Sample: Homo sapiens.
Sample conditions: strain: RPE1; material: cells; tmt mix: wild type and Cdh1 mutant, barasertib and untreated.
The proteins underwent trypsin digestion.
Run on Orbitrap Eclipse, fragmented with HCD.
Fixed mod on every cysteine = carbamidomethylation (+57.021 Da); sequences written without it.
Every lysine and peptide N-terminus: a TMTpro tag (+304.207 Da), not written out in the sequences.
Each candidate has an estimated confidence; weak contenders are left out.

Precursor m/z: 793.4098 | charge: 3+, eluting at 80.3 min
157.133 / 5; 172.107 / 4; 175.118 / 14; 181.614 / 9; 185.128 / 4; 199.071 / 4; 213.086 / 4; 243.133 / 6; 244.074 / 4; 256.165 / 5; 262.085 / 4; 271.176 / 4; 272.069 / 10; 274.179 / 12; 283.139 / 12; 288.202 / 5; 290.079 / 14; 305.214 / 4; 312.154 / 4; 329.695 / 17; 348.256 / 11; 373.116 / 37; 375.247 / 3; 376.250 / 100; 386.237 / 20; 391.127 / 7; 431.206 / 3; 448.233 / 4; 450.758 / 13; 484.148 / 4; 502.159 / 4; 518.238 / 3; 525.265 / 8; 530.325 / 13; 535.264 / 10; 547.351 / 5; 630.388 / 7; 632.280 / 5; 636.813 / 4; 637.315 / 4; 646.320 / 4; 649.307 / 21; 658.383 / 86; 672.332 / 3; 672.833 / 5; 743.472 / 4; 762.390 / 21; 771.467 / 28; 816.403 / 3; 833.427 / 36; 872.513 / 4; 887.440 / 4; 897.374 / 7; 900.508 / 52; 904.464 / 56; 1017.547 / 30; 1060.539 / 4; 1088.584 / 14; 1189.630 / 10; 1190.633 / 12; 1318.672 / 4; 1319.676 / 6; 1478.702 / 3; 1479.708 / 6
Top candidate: APGQLECETAIAALNSCLR
Estimated confidence: 0.99
Modified residues: only the fixed ones
Elemental formula: C93[13C]7H169N27[15N]2O33S2
Calculated mass: 2377.2055 Da
Mass error: +0.9 ppm
Explained intensity: 83%
From protein: Talin-1 (TLN1, Q9Y490)
Species: Homo sapiens
Order not fixed by the main ion series: P2-G3
What each peak is:
ion	m/z
b1+	376.25
b4+	658.38
y8+	904.46
b6+	900.51
CET-H2O internal	373.12
y7+	833.43
y9+	1017.55
b5+	771.47
y6+	762.39
y5+	649.31
y10+	1088.58
EC internal	290.08
y1+	175.12
b3+	530.33
PGQ internal	283.14
y11+ 13C	1190.63
a1+	348.26
EC-H2O internal	272.07
y4+	535.26
y11+	1189.63
PGQLE internal	525.27
CET internal	391.13
a4+	630.39
LE internal	243.13
y13+ 13C	1479.71
y2+	288.20
AIA internal	256.17
y5-NH3+	632.28
AI-CO internal	157.13
AI internal	185.13
cleaved tag	305.21
y3+	448.23
b7+	1060.54
a5+	743.47
y8-NH3+	887.44
EC-CO internal	262.09
y2-NH3+	271.18
y12+	1318.67
a6+	872.51
y7-NH3+	816.40
y3-NH3+	431.21
y4-NH3+	518.24
y13+	1478.70